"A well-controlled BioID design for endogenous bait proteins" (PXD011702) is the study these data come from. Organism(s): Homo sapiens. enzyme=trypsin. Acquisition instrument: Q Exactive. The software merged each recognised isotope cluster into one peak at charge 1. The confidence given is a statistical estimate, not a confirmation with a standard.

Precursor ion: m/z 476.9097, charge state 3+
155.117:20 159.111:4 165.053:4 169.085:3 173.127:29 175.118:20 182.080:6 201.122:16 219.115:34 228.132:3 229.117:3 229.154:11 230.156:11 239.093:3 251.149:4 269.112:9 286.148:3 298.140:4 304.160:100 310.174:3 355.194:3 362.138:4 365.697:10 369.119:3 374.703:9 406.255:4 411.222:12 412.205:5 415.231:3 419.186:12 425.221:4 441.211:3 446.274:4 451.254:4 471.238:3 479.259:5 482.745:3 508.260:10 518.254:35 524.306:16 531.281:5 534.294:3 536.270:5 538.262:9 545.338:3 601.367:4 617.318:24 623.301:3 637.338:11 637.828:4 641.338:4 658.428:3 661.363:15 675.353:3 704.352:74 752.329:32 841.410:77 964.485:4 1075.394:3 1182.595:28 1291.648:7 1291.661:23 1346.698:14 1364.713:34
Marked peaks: 175.118 [y(1) +R] | 304.160 [y(2) +E] | 419.186 [y(3) +D] | 518.254 [y(4) +V] | 617.318 [y(5) +V] | 704.352 [y(6) +S] | 841.410 [y(7) +H] | 534.294 [y(9)^2 +II] | 1182.595 [y(10) +D] | 641.338 [y(11)^2 +V] | 362.138 [b(3) +M(ox)VD] | 286.148 [y(2)-H2O] | 412.205 [y(7)-H2O^2] | 298.140 [b(3)-CH4SO] | 411.222 [b(4)-CH4SO] | 524.306 [b(5)-CH4SO] | 661.363 [b(6)-CH4SO] | 219.115 [a(2)] | 201.122 [internal DI-CO] | 229.117 [internal DI] | 251.149 [internal IH] | 479.259 [internal DIIH]
Candidate peptides:
- M(ox)VDIIHSVVDER | 99%
PTMs: oxidation on M1
Mass error: -0.4 ppm
Bond coverage: 10 of 11
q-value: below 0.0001
Protein match: Propionyl-CoA carboxylase beta chain, mitochondrial (PCCB, P05166)
Residues: 316-327
Peptide ends: one end was not made by the enzyme
Order not shown by the fragments: none